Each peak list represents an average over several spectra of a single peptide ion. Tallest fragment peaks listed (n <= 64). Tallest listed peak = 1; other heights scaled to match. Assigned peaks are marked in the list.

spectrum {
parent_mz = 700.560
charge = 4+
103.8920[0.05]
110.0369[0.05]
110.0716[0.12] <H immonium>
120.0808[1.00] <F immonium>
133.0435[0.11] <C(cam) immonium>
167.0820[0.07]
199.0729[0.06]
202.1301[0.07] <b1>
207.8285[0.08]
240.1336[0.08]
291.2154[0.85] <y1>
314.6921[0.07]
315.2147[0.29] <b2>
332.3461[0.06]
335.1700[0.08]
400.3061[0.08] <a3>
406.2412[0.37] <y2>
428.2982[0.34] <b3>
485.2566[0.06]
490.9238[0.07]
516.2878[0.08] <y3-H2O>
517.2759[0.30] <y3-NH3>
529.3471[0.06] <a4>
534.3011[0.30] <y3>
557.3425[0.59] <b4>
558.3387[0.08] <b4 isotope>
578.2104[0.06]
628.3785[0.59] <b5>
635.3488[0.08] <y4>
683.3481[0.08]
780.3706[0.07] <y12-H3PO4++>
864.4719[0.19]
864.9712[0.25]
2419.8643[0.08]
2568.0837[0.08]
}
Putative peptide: (itraq4)-GILEAAFS(ph)EELTHS(ph)TNC(cam)TQDK(itraq4)
Estimated confidence: 45%
Runners-up: (itraq4)-GILEAAFS(ph)EELT(ph)HSTNC(cam)TQDK(itraq4) (prob. 20%); (itraq4)-GILEAAFS(ph)EELTHST(ph)NC(cam)TQDK(itraq4) (prob. 15%); (itraq4)-GILEAAFSEELT(ph)HS(ph)TNC(cam)TQDK(itraq4) (prob. 5%)
Source protein: C3a anaphylatoxin chemotactic receptor (C3ar1, O09047)
Species: Mus musculus

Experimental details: The material is from Mus musculus. Fragment ions were generated by HCD.